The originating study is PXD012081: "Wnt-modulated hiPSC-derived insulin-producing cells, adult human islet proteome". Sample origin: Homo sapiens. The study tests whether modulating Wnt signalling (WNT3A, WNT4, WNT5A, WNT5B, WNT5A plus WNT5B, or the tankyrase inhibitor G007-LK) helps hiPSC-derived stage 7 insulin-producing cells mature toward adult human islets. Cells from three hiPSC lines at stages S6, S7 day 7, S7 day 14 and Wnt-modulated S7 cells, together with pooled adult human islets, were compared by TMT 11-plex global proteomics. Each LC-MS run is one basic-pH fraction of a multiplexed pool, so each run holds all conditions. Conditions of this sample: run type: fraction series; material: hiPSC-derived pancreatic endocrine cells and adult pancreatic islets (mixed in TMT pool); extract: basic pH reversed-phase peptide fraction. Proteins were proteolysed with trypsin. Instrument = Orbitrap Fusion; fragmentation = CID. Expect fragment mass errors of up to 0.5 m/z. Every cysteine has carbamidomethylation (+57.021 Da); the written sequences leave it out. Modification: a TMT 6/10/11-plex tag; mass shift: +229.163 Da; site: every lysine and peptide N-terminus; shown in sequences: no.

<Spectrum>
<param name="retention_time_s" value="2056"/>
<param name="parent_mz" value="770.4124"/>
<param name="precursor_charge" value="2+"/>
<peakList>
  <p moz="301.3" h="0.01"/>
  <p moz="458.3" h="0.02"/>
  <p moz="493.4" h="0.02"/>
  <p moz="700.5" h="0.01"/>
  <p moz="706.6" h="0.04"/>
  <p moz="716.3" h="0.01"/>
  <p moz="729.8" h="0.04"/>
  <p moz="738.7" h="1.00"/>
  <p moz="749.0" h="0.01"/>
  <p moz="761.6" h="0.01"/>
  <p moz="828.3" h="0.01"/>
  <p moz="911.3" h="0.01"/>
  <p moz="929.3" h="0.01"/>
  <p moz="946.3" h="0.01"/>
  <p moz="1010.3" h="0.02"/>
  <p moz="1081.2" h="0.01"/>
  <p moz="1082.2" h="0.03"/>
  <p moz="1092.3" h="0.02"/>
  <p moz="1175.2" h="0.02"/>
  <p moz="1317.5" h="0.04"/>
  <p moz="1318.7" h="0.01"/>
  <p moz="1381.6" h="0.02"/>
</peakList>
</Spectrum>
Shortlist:
1. AM(ox)YTQAVQNIR, 90%
Modifications: oxidation on M2
Chemical formula: C63[13C]4H111N18[15N]O20S
Precursor mass error: +1.6 ppm
Share of listed intensity explained: 1%
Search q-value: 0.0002
Protein: Pancreatic lipase-related protein 2 (PNLIPRP2, P54317)
Neutral mass: 1538.810 Da
Order not fixed by the main ion series: A1-V7, Q8-R11
Annotation:
1010.3 → b7